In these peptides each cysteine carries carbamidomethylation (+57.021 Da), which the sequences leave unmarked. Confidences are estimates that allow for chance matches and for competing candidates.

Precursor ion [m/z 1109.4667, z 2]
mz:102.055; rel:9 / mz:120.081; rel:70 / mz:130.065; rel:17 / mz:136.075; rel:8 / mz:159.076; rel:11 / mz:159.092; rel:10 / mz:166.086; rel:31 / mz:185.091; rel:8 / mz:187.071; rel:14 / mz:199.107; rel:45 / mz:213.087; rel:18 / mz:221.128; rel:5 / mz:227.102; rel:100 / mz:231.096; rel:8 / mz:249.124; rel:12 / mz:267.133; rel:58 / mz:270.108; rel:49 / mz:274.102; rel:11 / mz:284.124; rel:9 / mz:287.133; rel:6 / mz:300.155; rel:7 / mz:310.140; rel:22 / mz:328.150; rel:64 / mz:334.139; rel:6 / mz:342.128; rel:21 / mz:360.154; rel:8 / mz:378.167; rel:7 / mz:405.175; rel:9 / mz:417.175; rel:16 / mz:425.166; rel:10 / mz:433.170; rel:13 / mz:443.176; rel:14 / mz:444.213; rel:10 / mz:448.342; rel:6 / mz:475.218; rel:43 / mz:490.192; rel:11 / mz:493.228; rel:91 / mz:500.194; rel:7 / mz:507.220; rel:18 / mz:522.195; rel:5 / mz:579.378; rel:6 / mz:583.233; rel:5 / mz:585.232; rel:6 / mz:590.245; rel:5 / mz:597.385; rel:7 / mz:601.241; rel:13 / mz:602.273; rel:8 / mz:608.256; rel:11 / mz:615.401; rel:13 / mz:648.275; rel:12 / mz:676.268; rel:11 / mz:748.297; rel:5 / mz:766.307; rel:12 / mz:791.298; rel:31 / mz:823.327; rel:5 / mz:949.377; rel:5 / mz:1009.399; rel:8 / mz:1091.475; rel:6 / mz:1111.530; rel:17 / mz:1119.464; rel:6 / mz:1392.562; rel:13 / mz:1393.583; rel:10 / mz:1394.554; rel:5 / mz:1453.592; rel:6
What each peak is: 166.086 y(1); 267.133 y(2); 493.228 y(4); 608.256 y(5); 187.071 b(2); 334.139 b(3); 766.307 b(7); 823.327 b(8); 1009.399 b(9); 249.124 y(2)-H2O; 378.167 y(3)-H2O; 475.218 y(4)-H2O; 590.245 y(5)-H2O; 585.232 b(6)-H2O; 748.297 b(7)-H2O; 159.076 a(2); 270.108 int PGD; 274.102 int DSA; 284.124 int ADP; 310.140 int PET-H2O; 328.150 int PET; 342.128 int DPE; 417.175 int FPGD; 433.170 int PGDY; 443.176 int DPET; 490.192 int PGDYG; 522.195 int DYGW; 676.268 int PGDYGW; 102.055 imm. E; 120.081 imm. F; 136.075 imm. Y; 159.092 imm. W
Candidate: GEFPGDYGWDSAGLSADPETF, strong
Elemental formula: C100H132N22O36 | Bonds covered: 9 of 20 | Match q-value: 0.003 | Protein: Chlorophyll a-b binding protein, chloroplastic (D9Q98_002614, A0A9D4YZI8) | Position in protein: 55-75 | Organism: Chlorella vulgaris | Observed mass: 2216.919 Da | Stretches of unproven order: G1-E2, P4-Y7, D10-A16, P18-E19

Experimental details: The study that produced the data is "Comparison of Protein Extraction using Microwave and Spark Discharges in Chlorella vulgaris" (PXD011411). Organism of origin: Chlorella vulgaris. Sample conditions: material: whole cells; treatment: spark discharge; extract: pellet; time: directly processed. Enzymatic digestion was performed using trypsin. Acquisition details: instrument Q Exactive, fragmentation HCD.